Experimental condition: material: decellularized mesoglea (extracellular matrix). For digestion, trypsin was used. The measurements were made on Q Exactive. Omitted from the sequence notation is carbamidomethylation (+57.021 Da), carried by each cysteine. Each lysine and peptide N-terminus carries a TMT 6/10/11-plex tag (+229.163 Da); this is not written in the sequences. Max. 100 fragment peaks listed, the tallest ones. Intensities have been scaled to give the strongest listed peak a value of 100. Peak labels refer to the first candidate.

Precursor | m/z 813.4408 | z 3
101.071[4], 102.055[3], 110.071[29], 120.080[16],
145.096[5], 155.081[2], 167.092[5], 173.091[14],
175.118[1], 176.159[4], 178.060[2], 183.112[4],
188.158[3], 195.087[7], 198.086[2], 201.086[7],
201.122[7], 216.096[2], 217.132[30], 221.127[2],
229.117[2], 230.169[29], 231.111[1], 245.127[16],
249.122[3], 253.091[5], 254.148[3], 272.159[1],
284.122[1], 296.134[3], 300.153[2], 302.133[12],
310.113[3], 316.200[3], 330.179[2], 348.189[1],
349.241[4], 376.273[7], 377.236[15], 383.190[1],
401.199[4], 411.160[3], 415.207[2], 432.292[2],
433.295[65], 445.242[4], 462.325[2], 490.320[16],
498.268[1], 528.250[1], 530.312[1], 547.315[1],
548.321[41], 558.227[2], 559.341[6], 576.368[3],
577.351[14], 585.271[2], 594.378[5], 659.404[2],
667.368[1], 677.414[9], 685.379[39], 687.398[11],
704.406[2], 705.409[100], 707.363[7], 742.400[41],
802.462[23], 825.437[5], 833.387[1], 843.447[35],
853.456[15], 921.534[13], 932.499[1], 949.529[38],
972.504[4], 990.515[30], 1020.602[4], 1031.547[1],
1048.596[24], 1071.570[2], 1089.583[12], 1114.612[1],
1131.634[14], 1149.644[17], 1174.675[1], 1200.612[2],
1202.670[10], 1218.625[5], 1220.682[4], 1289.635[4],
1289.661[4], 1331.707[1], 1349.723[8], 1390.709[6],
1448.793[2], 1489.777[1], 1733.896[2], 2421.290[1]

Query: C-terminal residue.
Lysine, K.

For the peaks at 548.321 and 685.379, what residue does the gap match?
Peak-to-peak difference 137.058; matches histidine (H), residue mass 137.059.

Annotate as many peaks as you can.
y1 +K 376.273
y2 +G 433.295
y3 +D 548.321
y4 +H 685.379
y5 +G 742.400
y6 +T 843.447
y7 +F 990.515
y8 +V 1089.583
y9 +E 1218.625
y10 +A 1289.661
y11 +T 1390.709
y12 +V 1489.777
y14 +PF 1733.896
y17^2 +LSQ 1031.547
b1 +F 377.236
b2 +L 490.320
b3 +S 577.351
b4 +Q 705.409
b5 +P 802.462
b6 +F 949.529
b7 +V 1048.596
b8 +T 1149.644
b9 +A 1220.682
b10 +E 1349.723
b11 +V 1448.793
y3-H2O 530.312
y4-H2O 667.368
y6-H2O 825.437
y7-H2O 972.504
y8-H2O 1071.570
y9-H2O 1200.612
b3-H2O 559.341
b4-H2O 687.398
b6-NH3 932.499
b8-H2O 1131.634
b9-H2O 1202.670
b10-H2O 1331.707
a1 349.241
a2 462.325
a4 677.414
a6 921.534
a7 1020.602
internal TA-CO 145.096
internal TA-H2O 155.081
internal GH-CO 167.092
internal TA 173.091
internal LS-H2O 183.112
internal GH 195.087
internal SQ-H2O 198.086
internal AE 201.086
internal LS 201.122
internal SQ 216.096
internal PF-CO 217.132
internal FT-CO 221.127
internal EV 229.117
internal FT-H2O 231.111
internal PF 245.127
internal FT 249.122
internal HD 253.091
internal VTA-H2O 254.148
internal VTA 272.159
internal TAE-H2O 284.122
internal TGH 296.134
internal AEV 300.153
internal TAE 302.133
internal GHD 310.113
internal FVT-H2O 330.179
internal FVT 348.189
internal VTAE 401.199
internal TGHD 411.160
internal PFVT 445.242
immonium Q 101.071
immonium E 102.055
immonium H 110.071
immonium F 120.080
whole tag 230.169

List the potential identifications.
FLSQPFVTAEVFTGHDGK - high, 99%

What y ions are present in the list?
y1, y2, y3, y4, y5, y6, y7, y8, y9, y10, y11, y12, y14 and y17.

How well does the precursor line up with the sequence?
The calculated value is m/z 813.4422, and the resulting error is -1.7 ppm.